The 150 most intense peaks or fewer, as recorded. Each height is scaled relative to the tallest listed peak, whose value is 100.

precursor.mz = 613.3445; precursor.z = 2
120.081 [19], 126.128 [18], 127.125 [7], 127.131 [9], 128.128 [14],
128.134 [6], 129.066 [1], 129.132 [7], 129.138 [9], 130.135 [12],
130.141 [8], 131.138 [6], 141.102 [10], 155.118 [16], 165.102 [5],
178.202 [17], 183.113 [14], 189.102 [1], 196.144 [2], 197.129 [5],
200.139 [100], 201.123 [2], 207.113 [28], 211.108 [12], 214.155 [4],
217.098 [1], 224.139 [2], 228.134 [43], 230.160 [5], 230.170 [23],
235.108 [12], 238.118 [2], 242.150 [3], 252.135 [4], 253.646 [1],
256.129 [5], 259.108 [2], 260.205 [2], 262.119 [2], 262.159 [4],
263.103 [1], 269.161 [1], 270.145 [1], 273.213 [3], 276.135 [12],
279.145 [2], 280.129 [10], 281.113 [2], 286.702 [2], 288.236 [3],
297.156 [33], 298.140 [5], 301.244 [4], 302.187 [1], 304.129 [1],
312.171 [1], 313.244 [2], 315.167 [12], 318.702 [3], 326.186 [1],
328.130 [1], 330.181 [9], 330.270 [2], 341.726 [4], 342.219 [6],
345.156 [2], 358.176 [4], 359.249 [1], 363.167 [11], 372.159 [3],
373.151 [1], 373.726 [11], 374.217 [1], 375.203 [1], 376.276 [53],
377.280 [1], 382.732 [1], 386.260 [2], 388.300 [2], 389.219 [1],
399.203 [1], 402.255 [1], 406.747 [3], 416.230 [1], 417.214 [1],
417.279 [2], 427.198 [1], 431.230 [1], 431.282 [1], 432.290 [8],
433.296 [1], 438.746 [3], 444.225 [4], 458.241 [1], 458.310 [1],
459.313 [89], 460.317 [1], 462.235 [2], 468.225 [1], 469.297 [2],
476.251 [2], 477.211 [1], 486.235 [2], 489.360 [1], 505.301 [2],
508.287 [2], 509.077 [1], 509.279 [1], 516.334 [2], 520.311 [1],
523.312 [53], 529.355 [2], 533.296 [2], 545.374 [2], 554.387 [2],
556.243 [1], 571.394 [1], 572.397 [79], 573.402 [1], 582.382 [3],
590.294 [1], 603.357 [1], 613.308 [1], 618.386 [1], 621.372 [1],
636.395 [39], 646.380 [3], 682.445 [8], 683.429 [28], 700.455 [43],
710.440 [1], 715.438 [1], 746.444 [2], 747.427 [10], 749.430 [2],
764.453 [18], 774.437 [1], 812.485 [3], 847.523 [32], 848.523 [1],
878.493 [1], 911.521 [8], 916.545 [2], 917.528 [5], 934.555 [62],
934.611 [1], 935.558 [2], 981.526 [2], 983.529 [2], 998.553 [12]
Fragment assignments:
200.139	a2+
459.313	y2-CH4SO+
572.397	y3-CH4SO+
934.555	y6-CH4SO+
376.276	y1+
523.312	y2+
228.134	b2+
700.455	y4-CH4SO+
636.395	y3+
297.156	b3-H2O+
847.523	y5-CH4SO+
230.170	tag ion
120.081	immonium F
764.453	y4+
126.128	reporter ion
128.128	reporter ion
130.135	reporter ion
211.108	b2-NH3+
315.167	b3+
998.553	y6+
363.167	int SFQ
747.427	y4-NH3+
129.138	reporter ion
127.131	reporter ion
911.521	y5+
130.141	reporter ion
129.132	reporter ion
127.125	reporter ion
131.138	reporter ion
128.134	reporter ion
298.140	b3-NH3+
444.225	b4-H2O+
935.558	y6-CH4SO+ 13C
476.251	int ISFQ
981.526	y6-NH3+
746.444	y4-H2O+
505.301	y2-H2O+
462.235	b4+
345.156	int SFQ-H2O
590.294	b5+
460.317	y2-CH4SO+ 13C
377.280	y1+ 13C
374.217	y4-NH3++
573.402	y3-CH4SO+ 13C
389.219	int FQI
618.386	y3-H2O+
382.732	y4++
359.249	y1-NH3+
848.523	y5-CH4SO+ 13C
Top hit: NISFQIM(+15.99)K(+229.16)
Conf.: very high, 99%
Matched intensity: 71%
Protein's organism: Mus musculus
Observed mass: 1224.674 Da

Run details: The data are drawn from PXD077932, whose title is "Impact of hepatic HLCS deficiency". Sample origin: Mus musculus. Conditions of this sample: run type: fraction series; material: liver; genotype: Hlcs floxed; time: 24 h fasted; tmt mix: eGFP-injected control and iCre-injected Hlcs liver knockout; fraction: 3. Protein cleavage by trypsin. Spectra were recorded on Orbitrap Fusion Lumos using HCD fragmentation.